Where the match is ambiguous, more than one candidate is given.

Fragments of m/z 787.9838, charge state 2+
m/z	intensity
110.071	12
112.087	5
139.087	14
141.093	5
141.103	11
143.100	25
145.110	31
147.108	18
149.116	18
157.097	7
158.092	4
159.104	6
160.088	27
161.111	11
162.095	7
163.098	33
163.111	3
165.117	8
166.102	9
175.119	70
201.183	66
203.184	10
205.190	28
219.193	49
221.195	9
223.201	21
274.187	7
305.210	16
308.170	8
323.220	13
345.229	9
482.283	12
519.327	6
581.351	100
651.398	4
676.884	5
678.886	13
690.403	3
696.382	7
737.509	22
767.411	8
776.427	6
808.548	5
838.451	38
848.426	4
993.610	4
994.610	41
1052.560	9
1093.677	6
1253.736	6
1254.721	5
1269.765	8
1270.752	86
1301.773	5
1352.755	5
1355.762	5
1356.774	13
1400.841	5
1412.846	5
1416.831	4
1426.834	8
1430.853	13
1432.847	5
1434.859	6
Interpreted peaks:
* 110.071 = imm(H)
* 112.087 = imm(R-NH3)
* 158.092 = y(1)-NH3
* 175.119 = y(1)
* 274.187 = y(2)
* 305.210 = cleaved tag
* 308.170 = VHA internal
* 345.229 = y(3)
* 482.283 = y(4)
* 581.351 = y(5)
* 651.398 = b(7) 2+
* 696.382 = y(6)
* 737.509 = b(1)
* 767.411 = y(7)
* 808.548 = b(2)
* 838.451 = y(8)
* 994.610 = b(4)
* 1093.677 = b(5)
* 1301.773 = b(7)
* 1400.841 = b(8)
Rank 1: (+304.21)-K(+304.21)AADVHAVR, probability 0.99
Elemental formula: C55[13C]14H119N21[15N]2O18; Calculated monoisotopic mass: 1573.9514 Da; Precursor error: +1.1 ppm; Matched intensity: 37%; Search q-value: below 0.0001; Residues whose order the peaks leave open: none

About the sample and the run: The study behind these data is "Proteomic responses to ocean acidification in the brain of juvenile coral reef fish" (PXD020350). Sample origin: Acanthochromis polyacanthus. Recorded for this sample: material: whole brain; time: juvenile, 5 weeks old; extract: protein, tryptic peptides, SCX fractionated; mixed channels: control and elevated CO2 (short-term, long-term, inter-generational) for sensitive and tolerant parental phenotypes. Digestion enzyme: trypsin. Acquisition was done on Q Exactive HF.